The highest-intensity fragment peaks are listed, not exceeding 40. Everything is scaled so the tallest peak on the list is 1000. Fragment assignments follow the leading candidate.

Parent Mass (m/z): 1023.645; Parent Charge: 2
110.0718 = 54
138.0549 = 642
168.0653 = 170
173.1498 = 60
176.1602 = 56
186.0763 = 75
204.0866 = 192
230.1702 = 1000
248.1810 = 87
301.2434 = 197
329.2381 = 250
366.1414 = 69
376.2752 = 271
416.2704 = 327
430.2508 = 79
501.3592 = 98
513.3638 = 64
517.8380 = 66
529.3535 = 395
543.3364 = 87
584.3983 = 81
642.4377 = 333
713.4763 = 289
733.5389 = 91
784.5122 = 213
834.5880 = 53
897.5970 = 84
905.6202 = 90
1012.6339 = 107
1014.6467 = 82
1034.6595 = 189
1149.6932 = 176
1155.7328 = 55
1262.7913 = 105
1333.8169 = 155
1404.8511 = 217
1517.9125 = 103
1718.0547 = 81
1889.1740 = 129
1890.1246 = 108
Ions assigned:
tag ion	230.1702
a1+	301.2434
b1+	329.2381
y1+	376.2752
b2+	416.2704
a3+	501.3592
b3+	529.3535
b4+	642.4377
b5+	713.4763
y2+	733.5389
b6+	784.5122
y3+	834.5880
b7+	897.5970
y4+	905.6202
b8+	1012.6339
parent-H2O++	1014.6467
y5+	1034.6595
y6+	1149.6932
y7+	1262.7913
y8+	1333.8169
y9+	1404.8511
y10+	1517.9125
y12+	1718.0547
Peptide: [TMT6plex]-VSLLAAIDEATK[TMT6plex]K[TMT6plex] (secure, 99%)
Monoisotopic mass: 2045.2705 Da
Matched intensity: 70%
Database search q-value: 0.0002
Protein match: Apolipoprotein A-I (APOA1, P02648)
Residues: 250-262
Species: Canis lupus
Measured neutral mass: 2045.275 Da

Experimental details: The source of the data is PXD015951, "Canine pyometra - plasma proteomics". The sample analysed here came from Canis lupus familiaris. The sample: material: blood plasma. The protease used was trypsin. The spectra were recorded on Q Exactive Plus.